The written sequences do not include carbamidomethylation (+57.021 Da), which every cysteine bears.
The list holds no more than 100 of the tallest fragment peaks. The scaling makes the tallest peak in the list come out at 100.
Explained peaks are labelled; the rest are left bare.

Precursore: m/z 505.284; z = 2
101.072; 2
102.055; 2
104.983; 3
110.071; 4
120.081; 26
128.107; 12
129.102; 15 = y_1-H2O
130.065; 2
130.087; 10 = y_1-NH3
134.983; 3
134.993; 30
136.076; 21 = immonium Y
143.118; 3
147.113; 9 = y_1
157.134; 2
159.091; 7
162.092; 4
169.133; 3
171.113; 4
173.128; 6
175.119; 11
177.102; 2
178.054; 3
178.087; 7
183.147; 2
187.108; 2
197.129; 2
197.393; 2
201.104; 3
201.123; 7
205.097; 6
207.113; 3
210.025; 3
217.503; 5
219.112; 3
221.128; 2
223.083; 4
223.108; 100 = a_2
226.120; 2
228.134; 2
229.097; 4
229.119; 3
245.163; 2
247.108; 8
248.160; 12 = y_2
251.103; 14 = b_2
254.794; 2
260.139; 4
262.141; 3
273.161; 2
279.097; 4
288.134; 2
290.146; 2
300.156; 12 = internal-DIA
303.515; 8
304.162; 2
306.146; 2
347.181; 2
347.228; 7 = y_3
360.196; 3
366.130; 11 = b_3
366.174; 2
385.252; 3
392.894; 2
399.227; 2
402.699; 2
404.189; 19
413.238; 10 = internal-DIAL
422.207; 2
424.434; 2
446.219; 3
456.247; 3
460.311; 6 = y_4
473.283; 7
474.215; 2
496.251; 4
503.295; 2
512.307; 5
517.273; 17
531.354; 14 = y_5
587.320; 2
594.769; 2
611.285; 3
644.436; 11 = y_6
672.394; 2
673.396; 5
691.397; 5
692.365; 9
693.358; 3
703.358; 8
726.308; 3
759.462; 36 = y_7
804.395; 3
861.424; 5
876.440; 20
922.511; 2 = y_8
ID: SYDIALVTK
Certainty: 99%
Modified residues: none
Chemical formula: C46H76N10O15
Calculated mass: 1008.5492 Da
Backbone bonds with an ion: 8 of 8
Protein match: Stress responsive alpha/beta barrel protein (DFP98_106171, A0A3D9KD18)
Residues: 50-58
Order not shown by the fragments: none
Apparently also in the isolation window: FGTWIGGDR (2+, m/z 504.75): y_1 at 175.119 | b_2 at 205.097 | y_2 at 290.146 | b_3 at 306.146 | y_4 at 404.189 | y_5 at 517.273 | y_6 at 703.358 | y_7 at 804.395 | y_8 at 861.424

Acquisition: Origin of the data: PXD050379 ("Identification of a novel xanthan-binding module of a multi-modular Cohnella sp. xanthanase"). Biological source: Cohnella sp. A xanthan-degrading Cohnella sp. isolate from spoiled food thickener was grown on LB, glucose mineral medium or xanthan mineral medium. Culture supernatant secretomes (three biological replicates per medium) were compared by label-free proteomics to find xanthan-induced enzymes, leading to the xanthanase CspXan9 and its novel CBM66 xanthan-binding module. Digestion enzyme: trypsin. The spectra come from Q Exactive HF, and fragmentation was by HCD.